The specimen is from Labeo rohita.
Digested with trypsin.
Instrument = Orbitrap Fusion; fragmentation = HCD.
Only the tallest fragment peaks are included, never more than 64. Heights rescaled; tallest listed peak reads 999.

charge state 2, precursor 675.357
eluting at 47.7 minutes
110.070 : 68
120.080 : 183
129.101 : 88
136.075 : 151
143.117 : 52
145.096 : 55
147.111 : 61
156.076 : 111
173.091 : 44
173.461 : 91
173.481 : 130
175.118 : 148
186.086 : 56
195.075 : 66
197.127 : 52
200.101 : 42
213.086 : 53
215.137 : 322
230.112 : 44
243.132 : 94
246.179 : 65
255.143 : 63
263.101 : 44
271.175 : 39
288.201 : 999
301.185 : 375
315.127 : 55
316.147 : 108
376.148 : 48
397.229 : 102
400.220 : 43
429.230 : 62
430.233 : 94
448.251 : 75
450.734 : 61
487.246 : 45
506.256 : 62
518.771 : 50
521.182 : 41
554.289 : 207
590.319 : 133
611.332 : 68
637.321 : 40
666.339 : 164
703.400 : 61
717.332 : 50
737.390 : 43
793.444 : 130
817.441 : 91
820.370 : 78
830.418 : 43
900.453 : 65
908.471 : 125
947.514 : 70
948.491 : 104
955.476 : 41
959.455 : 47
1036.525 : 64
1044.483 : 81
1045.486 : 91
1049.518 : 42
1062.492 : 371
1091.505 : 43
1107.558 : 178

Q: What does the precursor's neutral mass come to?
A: Result 1348.699 Da; calc: (m/z − 1.00728) × 2.

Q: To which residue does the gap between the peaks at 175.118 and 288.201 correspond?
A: A residue mass of 113.084, that of leucine or isoleucine (L/I), matches the observed gap of 113.083.

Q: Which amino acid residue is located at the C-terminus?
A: R (arginine).

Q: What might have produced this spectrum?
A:
1. EIAQDFKTELR (confidence 99%)

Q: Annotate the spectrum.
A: 175.118 -> y1 | 288.201 -> y2 | 793.444 -> y6 | 397.229 -> y6(2+) | 908.471 -> y7 | 1036.525 -> y8 | 518.771 -> y8(2+) | 1107.558 -> y9 | 554.289 -> y9(2+) | 243.132 -> b2 | 1062.492 -> b9 | 271.175 -> y2-NH3 | 400.220 -> y3-NH3 | 1044.483 -> b9-H2O | 1045.486 -> b9-NH3 | 215.137 -> a2 | 666.339 -> parent-H2O(2+) | 200.101 -> int AQ | 263.101 -> int DF | 315.127 -> int AQD | 506.256 -> int FKTE | 120.080 -> F immonium

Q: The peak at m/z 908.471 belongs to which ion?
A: You are looking at y7 at m/z 908.471, which corresponds to the last 7 residues (DFKTELR), charge 1+.